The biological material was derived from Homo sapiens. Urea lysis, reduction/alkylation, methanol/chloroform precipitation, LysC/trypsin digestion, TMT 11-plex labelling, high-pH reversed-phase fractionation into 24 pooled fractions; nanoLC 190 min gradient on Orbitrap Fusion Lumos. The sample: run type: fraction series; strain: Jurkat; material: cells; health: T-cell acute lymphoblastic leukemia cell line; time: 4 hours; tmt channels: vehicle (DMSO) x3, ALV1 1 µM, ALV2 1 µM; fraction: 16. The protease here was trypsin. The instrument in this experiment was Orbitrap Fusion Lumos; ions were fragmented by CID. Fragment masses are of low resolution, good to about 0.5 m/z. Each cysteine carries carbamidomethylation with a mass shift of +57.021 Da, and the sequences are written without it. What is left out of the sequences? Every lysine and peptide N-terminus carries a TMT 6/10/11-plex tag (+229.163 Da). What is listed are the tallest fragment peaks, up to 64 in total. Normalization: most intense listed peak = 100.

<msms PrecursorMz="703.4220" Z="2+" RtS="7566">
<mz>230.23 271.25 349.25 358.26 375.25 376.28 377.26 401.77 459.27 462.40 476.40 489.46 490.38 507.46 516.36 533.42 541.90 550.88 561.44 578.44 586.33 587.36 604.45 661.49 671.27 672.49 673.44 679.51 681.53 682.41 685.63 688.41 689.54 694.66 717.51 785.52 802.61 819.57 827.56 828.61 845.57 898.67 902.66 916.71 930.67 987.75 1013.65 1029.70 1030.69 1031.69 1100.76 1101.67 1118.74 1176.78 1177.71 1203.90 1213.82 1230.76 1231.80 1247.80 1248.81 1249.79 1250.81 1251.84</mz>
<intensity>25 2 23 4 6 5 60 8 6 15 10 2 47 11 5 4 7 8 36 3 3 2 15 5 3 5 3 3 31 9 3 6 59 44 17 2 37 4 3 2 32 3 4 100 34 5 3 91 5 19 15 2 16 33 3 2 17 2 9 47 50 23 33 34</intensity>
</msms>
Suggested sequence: FIAQLQTSIR [99%]
Modifications: only the fixed ones
Elemental formula: C61[13C]4H109N16[15N]O17
Calculated monoisotopic mass: 1404.8292 Da
Intensity explained: 66%
From protein: Polyamine-modulated factor 1 (PMF1, Q6P1K2)
Protein positions: 80-89
Organism: Homo sapiens
Measured neutral mass: 1404.829 Da
Peaks accounted for: 375.25 = y3 +SIR | 476.40 = y4 +T | 604.45 = y5 +Q | 717.51 = y6 +L | 845.57 = y7 +Q | 916.71 = y8 +A | 1029.70 = y9 +I | 377.26 = b1 +F | 490.38 = b2 +I | 561.44 = b3 +A | 689.54 = b4 +Q | 802.61 = b5 +L | 930.67 = b6 +Q | 1031.69 = b7 +T | 1118.74 = b8 +S | 1231.80 = b9 +I | 271.25 = y2-NH3 | 358.26 = y3-NH3 | 586.33 = y5-H2O | 827.56 = y7-H2O | 898.67 = y8-H2O | 672.49 = b4-NH3 | 785.52 = b5-NH3 | 1013.65 = b7-H2O | 1100.76 = b8-H2O | 1213.82 = b9-H2O | 349.25 = a1 | 462.40 = a2 | 533.42 = a3 | 661.49 = a4 | 902.66 = a6 | 1203.90 = a9 | 694.66 = precursor-H2O(2+) | 1030.69 = y9 iso1